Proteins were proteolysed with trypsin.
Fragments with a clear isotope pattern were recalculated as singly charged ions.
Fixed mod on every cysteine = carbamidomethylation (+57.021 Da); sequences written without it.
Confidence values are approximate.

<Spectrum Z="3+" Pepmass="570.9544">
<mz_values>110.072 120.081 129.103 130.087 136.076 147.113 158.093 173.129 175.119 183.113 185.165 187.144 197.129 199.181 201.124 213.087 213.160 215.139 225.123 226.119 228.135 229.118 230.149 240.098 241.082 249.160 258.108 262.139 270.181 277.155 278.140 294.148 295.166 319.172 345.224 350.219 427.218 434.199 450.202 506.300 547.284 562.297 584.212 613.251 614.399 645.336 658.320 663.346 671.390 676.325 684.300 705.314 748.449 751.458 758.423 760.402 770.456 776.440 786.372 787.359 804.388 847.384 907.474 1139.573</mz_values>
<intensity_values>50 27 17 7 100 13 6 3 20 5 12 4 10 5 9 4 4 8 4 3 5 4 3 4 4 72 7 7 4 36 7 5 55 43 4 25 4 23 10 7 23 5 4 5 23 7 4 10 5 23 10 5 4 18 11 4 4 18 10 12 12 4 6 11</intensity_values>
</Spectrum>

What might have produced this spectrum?
- VLHPDTLMQELDGSR | high

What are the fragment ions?
* 110.072 = H immonium
* 319.172 = y3
* 350.219 = b3
* 676.325 = y6
* 547.284 = y5
* 434.199 = y4
* 175.119 = y1
* 804.388 = y7
* 787.359 = y7-NH3
* 185.165 = a2
* 758.423 = b7-H2O
* 786.372 = y7-H2O
* 663.346 = b6
* 645.336 = b6-H2O
* 907.474 = b8
* 158.093 = y1-NH3
* 562.297 = b5
* 658.320 = y6-H2O
* 427.218 = internal PDTL
* 213.160 = b2

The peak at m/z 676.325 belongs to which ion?
What appears at m/z 676.325 is y6, namely the last 6 residues (ELDGSR), charge 1+.